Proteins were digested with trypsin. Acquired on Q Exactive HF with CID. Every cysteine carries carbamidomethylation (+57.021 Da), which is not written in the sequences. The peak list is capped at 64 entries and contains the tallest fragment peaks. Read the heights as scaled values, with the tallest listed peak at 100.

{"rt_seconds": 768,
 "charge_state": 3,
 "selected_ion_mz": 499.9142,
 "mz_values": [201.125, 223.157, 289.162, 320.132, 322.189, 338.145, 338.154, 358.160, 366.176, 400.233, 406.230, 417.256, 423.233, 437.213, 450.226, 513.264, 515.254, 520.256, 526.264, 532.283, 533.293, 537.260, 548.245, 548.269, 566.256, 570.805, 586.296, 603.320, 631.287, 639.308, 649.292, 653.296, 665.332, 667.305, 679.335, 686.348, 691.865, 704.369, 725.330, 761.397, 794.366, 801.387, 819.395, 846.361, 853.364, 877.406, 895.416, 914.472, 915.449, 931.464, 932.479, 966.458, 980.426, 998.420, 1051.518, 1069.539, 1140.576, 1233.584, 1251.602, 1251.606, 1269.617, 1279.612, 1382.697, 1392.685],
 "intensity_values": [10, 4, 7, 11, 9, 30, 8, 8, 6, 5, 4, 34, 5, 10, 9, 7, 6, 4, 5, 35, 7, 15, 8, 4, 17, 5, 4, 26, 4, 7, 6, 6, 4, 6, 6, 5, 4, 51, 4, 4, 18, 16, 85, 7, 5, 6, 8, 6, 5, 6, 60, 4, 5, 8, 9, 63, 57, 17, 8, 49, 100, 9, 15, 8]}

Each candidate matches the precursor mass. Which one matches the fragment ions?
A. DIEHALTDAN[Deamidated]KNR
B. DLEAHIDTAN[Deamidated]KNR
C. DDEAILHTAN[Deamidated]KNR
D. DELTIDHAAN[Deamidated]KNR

B = DLEAHIDTAN[Deamidated]KNR. Matched b and y fragment ions: 15 for A, 17 for B, 10 for C and 10 for D.

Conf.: 0.98
What each peak is: 289.162 y2+; 417.256 y3+; 532.283 y4+; 603.320 y5+; 704.369 y6+; 819.395 y7+; 932.479 y8+; 1069.539 y9+; 1140.576 y10+; 1269.617 y11+; 1382.697 y12+; 358.160 b3+; 566.256 b5+; 679.335 b6+; 794.366 b7+; 895.416 b8+; 966.458 b9+; 400.233 y3-NH3+; 515.254 y4-NH3+; 586.296 y5-NH3+; 801.387 y7-H2O+; 914.472 y8-H2O+; 915.449 y8-NH3+; 1051.518 y9-H2O+; 526.264 y9-H2O++; 1251.606 y11-H2O+; 548.245 b5-H2O+; 877.406 b8-H2O+; 201.125 a2+; 320.132 internal EAH-H2O; 322.189 internal AHI; 338.145 internal EAH; 366.176 internal HID; 437.213 internal AHID